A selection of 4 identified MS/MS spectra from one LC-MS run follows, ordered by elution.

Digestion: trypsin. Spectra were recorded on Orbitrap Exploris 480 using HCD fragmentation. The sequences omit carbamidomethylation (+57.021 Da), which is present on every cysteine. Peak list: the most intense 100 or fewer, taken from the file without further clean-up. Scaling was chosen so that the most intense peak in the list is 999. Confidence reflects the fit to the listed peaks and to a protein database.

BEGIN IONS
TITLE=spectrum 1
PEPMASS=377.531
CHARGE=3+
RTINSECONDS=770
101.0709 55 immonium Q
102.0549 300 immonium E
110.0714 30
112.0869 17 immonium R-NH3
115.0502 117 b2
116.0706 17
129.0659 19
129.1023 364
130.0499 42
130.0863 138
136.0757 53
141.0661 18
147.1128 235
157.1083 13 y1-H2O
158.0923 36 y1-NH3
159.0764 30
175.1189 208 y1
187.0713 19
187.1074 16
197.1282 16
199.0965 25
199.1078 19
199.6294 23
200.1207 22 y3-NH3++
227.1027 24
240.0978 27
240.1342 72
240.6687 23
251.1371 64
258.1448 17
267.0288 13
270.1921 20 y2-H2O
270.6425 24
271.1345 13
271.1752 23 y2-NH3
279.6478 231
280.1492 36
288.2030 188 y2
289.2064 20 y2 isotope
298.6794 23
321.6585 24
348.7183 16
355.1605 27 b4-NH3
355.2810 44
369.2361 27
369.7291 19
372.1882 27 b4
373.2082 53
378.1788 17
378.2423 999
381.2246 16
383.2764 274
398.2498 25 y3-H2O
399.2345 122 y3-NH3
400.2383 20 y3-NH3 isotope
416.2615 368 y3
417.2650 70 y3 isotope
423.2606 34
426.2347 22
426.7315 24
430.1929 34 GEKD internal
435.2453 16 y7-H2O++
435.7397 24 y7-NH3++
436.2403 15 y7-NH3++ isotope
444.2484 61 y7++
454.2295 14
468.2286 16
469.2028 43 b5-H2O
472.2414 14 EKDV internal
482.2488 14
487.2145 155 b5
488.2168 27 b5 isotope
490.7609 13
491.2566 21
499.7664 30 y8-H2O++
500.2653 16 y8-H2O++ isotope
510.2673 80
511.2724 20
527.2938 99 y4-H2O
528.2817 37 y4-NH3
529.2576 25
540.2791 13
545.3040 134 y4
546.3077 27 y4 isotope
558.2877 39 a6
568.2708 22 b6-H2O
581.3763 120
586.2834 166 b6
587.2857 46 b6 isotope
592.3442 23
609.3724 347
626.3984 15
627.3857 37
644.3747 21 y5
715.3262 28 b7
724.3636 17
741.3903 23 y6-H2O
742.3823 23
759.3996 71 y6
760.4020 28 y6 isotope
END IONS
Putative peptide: GGEKDVEQIR
Confidence: very high, 99%
Not ruled out: none close
Explained intensity: 42%
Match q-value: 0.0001
Neutral mass: 1129.571 Da
Order not fixed by the main ion series: none

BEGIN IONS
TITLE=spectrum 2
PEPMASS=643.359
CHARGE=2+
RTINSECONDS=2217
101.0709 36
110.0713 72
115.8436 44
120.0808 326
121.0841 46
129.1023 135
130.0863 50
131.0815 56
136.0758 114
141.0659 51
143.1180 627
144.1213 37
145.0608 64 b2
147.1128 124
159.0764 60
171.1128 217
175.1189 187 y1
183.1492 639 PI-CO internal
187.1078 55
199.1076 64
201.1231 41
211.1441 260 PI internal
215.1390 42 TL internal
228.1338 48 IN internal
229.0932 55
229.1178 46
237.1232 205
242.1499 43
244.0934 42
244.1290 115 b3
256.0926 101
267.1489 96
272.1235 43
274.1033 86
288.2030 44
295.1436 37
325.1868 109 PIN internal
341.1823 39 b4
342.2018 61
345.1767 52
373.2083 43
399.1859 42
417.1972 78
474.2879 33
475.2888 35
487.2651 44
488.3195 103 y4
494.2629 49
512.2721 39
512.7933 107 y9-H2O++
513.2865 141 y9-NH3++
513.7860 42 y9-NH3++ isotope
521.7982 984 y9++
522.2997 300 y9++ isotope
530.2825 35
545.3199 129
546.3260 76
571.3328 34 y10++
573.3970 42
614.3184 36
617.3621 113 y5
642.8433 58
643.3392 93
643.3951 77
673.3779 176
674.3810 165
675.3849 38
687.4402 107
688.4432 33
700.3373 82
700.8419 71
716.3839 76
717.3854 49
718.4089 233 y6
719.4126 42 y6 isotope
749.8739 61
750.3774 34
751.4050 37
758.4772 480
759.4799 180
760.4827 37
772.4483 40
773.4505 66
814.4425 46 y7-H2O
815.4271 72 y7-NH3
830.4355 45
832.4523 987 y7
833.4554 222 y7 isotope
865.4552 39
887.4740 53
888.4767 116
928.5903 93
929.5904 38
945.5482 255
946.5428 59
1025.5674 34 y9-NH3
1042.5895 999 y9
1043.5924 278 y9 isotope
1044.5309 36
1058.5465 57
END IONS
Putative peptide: SGVPINTETLVR
Confidence: very high, 99%
Not ruled out: none close
Explained intensity: 49%
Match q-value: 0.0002
Neutral mass: 1284.703 Da
Order not fixed by the main ion series: S1-G2, T9-V11

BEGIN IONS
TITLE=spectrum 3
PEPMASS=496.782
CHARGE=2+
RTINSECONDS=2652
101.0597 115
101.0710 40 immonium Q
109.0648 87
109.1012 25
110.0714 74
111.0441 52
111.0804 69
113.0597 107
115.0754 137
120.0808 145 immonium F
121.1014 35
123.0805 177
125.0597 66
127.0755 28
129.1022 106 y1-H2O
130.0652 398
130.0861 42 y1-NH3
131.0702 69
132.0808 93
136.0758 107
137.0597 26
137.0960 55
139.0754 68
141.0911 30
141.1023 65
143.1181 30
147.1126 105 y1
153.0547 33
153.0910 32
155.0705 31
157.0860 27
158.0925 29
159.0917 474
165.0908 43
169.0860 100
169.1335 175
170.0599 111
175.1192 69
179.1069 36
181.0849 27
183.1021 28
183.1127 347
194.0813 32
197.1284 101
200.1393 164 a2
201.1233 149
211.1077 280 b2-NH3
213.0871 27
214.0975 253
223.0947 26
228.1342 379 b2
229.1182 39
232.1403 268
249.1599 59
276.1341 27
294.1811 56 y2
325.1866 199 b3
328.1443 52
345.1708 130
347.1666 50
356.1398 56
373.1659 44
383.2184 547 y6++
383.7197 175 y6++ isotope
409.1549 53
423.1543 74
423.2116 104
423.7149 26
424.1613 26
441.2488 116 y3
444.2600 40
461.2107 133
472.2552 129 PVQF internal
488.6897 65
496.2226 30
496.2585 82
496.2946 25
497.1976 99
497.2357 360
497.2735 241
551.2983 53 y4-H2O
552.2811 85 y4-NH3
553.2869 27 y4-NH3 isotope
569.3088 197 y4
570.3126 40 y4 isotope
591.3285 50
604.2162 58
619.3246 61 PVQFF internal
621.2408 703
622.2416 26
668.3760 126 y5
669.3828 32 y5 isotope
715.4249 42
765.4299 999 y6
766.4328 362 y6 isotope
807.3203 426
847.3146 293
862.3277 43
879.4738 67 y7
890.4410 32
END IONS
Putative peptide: LNPVQFFK
Confidence: very high, 99%
Not ruled out: none close
Explained intensity: 37%
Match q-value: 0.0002
Neutral mass: 991.549 Da
Order not fixed by the main ion series: none

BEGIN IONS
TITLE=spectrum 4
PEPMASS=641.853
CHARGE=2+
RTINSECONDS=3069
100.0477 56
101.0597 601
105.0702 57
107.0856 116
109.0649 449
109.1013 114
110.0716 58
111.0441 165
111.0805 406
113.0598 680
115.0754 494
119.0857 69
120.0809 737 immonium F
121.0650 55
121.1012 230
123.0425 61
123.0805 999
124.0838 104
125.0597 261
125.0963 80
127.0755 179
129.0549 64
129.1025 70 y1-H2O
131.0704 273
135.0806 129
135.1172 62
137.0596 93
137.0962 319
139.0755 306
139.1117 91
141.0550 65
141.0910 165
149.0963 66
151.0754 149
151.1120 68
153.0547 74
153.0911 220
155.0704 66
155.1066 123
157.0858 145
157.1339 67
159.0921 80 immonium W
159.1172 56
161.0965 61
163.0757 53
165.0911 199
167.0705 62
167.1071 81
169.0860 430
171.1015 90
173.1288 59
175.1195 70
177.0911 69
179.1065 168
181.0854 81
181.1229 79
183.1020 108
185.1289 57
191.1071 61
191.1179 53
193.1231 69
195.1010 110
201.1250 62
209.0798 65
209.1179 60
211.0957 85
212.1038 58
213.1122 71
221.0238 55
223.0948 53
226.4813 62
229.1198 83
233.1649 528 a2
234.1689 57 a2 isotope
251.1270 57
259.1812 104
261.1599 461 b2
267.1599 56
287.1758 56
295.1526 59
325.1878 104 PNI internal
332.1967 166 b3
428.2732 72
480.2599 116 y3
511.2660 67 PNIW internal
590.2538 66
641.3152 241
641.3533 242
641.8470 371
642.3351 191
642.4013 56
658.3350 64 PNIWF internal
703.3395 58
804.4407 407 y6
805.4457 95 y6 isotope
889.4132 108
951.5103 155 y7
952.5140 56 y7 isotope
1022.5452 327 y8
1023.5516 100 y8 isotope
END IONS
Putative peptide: FLAFPNIWFK
Confidence: very high, 99%
Not ruled out: none close
Explained intensity: 23%
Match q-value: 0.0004
Neutral mass: 1281.691 Da
Order not fixed by the main ion series: F1-L2, P5-I7, W8-K10